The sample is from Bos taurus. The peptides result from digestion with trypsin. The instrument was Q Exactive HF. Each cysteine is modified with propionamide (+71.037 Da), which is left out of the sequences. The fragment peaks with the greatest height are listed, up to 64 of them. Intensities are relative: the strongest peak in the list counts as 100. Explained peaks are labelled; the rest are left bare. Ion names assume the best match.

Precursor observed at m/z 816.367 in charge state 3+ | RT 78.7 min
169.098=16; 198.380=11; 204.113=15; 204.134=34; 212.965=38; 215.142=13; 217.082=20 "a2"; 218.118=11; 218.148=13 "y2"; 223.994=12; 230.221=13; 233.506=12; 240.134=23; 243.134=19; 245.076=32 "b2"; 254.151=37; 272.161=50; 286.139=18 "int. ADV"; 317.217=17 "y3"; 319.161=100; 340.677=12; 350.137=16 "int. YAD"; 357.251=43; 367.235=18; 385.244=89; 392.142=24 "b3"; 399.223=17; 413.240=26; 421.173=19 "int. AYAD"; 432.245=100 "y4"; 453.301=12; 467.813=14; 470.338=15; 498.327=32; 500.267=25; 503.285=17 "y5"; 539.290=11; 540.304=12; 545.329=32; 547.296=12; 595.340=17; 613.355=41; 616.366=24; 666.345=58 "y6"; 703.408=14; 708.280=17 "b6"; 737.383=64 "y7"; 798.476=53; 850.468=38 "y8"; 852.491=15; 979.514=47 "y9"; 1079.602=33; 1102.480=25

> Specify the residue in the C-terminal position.
Residue: lysine (K).

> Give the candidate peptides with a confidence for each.
* DEFTNTCAADSEIELAYADVAK: near certain

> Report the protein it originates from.
Chloride intracellular channel protein 5 (CLIC5, P35526), residues 411 to 432.